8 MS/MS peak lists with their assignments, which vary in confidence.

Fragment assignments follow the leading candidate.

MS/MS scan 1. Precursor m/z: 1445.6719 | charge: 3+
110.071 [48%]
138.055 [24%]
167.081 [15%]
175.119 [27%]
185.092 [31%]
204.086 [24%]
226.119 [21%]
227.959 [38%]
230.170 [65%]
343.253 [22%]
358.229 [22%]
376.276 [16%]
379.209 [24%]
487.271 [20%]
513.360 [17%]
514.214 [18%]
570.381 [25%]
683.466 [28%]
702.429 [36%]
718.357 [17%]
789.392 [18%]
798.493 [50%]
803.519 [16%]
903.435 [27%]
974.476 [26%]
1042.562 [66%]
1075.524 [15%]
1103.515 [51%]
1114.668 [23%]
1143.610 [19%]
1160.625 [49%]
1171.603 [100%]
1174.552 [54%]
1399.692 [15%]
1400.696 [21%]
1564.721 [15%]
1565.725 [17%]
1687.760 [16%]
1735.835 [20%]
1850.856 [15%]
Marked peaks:
y1 +R	175.12
y3 +GF	379.21
y6 +PLI	702.43
y11	1160.63
y14 +EC[+57.0215]D	1564.72
b1 +[+229.1629]-Q	358.23
b2 +E	487.27
b5 +GSS	718.36
b6 +A	789.39
b7 +N	903.44
b8 +A	974.48
b9 +E	1103.52
b10 +A	1174.55
b15	1687.76
a9	1075.52
internal-PS-H2O	167.08
internal-PS	185.09
internal-PSVDD	514.21
immonium H	110.07
cleaved tag	230.17
y14 iso1	1565.73
Best candidate: [+229.1629]-QEGSSANAEAPSVDDPSNFTIHDAVEC[+57.0215]DGC[+57.0215]GLAPLIGFR via the M+2 peak
Probability: 85%
Next best: something else (prob. 15%)
Intensity explained: 52%
Neutral mass: 4333.994 Da (M+2 peak)
Residues the ladder does not order: G3-S5, P11-D15, P16-V25, E26-D28, G29-A33, P34-I36, G37-F38

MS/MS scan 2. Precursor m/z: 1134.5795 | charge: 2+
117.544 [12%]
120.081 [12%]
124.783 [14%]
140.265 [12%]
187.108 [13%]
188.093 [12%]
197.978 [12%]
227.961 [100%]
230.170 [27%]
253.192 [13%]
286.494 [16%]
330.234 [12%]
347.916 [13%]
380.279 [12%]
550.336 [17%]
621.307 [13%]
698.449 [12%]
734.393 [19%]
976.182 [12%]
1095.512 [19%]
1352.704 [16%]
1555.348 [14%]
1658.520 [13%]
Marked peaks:
y4	550.34
b3 +[+229.1629]-DEF	621.31
b4 +I	734.39
y11-H2O	1352.70
immonium F	120.08
cleaved tag	230.17
Best candidate: [+229.1629]-DEFIYYSDVLQDVIYR via the M+1 peak
Probability: 60%
Next best: something else (prob. 40%)
Neutral mass: 2267.144 Da (M+1 peak)

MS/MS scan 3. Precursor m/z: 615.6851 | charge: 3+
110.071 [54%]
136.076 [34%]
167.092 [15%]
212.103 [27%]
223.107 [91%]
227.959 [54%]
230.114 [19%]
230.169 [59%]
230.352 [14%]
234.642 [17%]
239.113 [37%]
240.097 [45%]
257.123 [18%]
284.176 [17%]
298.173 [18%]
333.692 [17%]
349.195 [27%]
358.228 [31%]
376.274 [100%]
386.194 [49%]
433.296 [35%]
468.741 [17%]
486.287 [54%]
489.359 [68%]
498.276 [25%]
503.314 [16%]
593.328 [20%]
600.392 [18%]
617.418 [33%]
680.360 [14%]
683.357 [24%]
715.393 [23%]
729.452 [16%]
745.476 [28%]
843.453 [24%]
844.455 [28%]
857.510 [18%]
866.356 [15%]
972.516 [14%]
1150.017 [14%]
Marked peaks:
y1 +K[+229.1629]	376.27
y2 +L	489.36
y3 +Q	617.42
y4 +Q	745.48
b1 +[+229.1629]-Q	358.23
b2 +Q	486.29
b4 +QT	715.39
b5 +Q	843.45
y3-NH3	600.39
cleaved tag	230.17
b5 iso1	844.46
Best candidate: [+229.1629]-QQQTQQQQQLK[+229.1629] via the M+1 peak
Probability: 99%
Next best: none
Intensity explained: 37%
Neutral mass: 1844.033 Da (M+1 peak)
Residues the ladder does not order: Q3-T4

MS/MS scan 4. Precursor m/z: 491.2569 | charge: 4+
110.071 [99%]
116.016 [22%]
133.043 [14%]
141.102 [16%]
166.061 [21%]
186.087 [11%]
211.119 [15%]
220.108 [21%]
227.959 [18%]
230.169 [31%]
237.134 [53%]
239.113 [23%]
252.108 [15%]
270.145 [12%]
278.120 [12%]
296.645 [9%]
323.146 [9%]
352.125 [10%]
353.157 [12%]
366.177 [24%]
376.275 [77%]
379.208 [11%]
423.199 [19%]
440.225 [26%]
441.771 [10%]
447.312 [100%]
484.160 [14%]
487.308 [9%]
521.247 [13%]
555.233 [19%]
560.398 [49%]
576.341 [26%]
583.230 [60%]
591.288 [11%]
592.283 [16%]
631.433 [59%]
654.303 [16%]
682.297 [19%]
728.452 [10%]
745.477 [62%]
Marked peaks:
y1 +K[+229.1629]	376.28
y2 +A	447.31
y3 +L	560.40
y4 +A	631.43
y5 +N	745.48
y6²⁺ +H	441.77
y9²⁺ +PAT	576.34
b2 +VH	237.13
b3 +E	366.18
b4 +G	423.20
b5 +C[+57.0215]	583.23
b6 +V	682.30
y5-NH3	728.45
a5	555.23
a6	654.30
internal-NA	186.09
internal-TH-CO	211.12
internal-TH	239.11
internal-HN	252.11
internal-PAT	270.15
internal-HNA	323.15
internal-THN	353.16
internal-HEGC[+57.0215]	484.16
internal-PATHN	521.25
internal-PATHNA	592.28
immonium H	110.07
immonium C(cam)	133.04
cleaved tag	230.17
Best candidate: VHEGC[+57.0215]VEPATHNALAK[+229.1629]
Probability: 99%
Next best: none
Intensity explained: 83%
Neutral mass: 1960.998 Da
Residues the ladder does not order: V1-H2, P8-T10

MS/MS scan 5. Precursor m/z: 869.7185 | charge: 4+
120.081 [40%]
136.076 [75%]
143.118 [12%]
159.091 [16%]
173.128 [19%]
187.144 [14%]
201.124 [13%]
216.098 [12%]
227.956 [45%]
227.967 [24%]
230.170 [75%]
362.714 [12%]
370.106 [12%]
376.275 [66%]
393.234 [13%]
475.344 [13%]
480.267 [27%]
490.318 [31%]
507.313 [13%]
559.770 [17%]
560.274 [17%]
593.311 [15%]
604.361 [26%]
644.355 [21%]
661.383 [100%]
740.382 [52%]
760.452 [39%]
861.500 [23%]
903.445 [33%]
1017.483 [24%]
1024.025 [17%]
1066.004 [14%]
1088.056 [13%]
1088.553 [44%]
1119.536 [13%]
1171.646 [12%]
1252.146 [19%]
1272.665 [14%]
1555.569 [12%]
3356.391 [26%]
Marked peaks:
y1 +K[+229.1629]	376.28
y2 +N	490.32
y3 +N	604.36
y4 +G	661.38
y5 +V	760.45
y6 +T	861.50
b1 +[+229.1629]-Y	393.23
b2 +S	480.27
b4 +PY	740.38
b5 +Y	903.45
b6 +N	1017.48
b13²⁺	1024.03
b14²⁺ +Q	1088.06
y4-NH3	644.36
y9-NH3	1171.65
internal-TV-CO	173.13
internal-TV	201.12
internal-NT	216.10
immonium Y	136.08
cleaved tag	230.17
Best candidate: [+229.1629]-YSPYYNTIDDLK[+229.1629]DQIVDLTVGNNK[+229.1629]
Probability: 99%
Next best: none
Intensity explained: 64%
Neutral mass: 3474.845 Da
Residues the ladder does not order: P3-Y4, T7-D13, I15-L18

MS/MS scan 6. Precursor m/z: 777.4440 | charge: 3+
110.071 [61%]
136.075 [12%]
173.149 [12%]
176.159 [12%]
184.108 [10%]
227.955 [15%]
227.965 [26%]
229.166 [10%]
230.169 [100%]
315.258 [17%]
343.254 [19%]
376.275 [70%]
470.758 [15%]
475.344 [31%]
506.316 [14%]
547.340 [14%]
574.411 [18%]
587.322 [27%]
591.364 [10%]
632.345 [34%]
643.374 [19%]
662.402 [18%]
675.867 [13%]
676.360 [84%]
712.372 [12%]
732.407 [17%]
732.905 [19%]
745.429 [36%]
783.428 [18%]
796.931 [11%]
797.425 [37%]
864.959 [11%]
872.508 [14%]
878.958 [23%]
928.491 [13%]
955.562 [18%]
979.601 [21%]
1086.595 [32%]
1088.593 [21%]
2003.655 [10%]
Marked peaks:
y1 +K[+229.1629]	376.28
y2 +V	475.34
y3 +V	574.41
y6 +LEY	979.60
y10²⁺	872.51
b1 +[+229.1629]-L	343.25
b3 +ED	587.32
b7²⁺	676.36
b8²⁺ +L	732.91
b9²⁺ +E	797.43
b10²⁺ +Y	878.96
b11²⁺ +V	928.49
a1	315.26
immonium Y	136.08
cleaved tag	230.17
Best candidate: [+229.1629]-LEDQ[+0.9840]K[+229.1629]YDLEYVVK[+229.1629]
Probability: 90%
Next best: none
Intensity explained: 52%
Neutral mass: 2329.310 Da
Residues the ladder does not order: E2-D3, Q4-D7

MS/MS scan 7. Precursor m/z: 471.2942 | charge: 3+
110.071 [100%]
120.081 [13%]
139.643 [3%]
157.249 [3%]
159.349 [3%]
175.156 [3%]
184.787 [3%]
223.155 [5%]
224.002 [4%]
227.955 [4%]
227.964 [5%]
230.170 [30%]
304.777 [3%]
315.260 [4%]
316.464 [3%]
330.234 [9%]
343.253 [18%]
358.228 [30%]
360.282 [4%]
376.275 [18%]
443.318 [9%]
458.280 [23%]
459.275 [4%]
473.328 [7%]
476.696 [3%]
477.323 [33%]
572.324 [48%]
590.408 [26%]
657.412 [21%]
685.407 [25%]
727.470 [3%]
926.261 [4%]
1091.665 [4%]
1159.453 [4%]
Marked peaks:
y1 +K[+229.1629]	376.28
y2 +T	477.32
y3 +L	590.41
y4 +H	727.47
b1 +[+229.1629]-L	343.25
b2 +N[+0.9840]	458.28
b3 +N	572.32
b4 +L	685.41
b6-H2O²⁺	459.28
a1	315.26
a4	657.41
immonium H	110.07
cleaved tag	230.17
Best candidate: [+229.1629]-LN[+0.9840]NLHLTK[+229.1629]
Probability: 95%
Next best: none
Intensity explained: 73%
Neutral mass: 1410.861 Da
Residues the ladder does not order: none

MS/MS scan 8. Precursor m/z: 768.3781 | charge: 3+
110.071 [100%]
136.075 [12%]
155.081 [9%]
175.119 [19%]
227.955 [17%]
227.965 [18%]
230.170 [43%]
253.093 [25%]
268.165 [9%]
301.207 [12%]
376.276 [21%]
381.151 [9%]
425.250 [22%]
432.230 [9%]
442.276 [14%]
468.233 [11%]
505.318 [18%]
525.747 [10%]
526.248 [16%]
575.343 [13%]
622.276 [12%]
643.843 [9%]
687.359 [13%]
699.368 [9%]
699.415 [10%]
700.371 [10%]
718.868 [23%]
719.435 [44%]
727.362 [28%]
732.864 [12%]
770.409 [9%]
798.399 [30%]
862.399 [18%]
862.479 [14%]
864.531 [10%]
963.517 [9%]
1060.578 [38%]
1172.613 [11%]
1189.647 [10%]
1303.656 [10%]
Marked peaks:
y1 +R	175.12
y4 +PGI	442.28
y7 +ASV	699.42
y8 +Y	862.48
y9 +T	963.52
y10 +P	1060.58
y12 +DQ	1303.66
b6	862.40
y4-NH3	425.25
b5-CH4SO	727.36
b6-CH4SO	798.40
internal-PGI	268.17
internal-HDQ	381.15
immonium H	110.07
immonium Y	136.08
cleaved tag	230.17
Best candidate: [+229.1629]-M[+15.9949]EGPMAHDQPTYASVPGIR via the M+1 peak
Probability: 70%
Next best: [+229.1629]-MEGPM[+15.9949]AHDQPTYASVPGIR via the M+1 peak (prob. 15%); something else (prob. 15%)
These differ only in where the modification sits.
Neutral mass: 2302.112 Da (M+1 peak)

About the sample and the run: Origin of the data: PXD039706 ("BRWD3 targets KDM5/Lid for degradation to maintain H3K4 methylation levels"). The sample was obtained from Drosophila melanogaster. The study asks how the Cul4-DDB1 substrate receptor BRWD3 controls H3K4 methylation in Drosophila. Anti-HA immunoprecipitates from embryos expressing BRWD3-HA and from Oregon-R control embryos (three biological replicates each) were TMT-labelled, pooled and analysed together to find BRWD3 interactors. Sample conditions: material: embryos; time: 18-24 h after egg laying; extract: anti-HA immunoprecipitation; mixed conditions: BRWD3-HA IP and Oregon-R control IP, 3 replicates each. The protein sample was treated with trypsin for digestion. MS instrument: Orbitrap Fusion | fragmentation: HCD.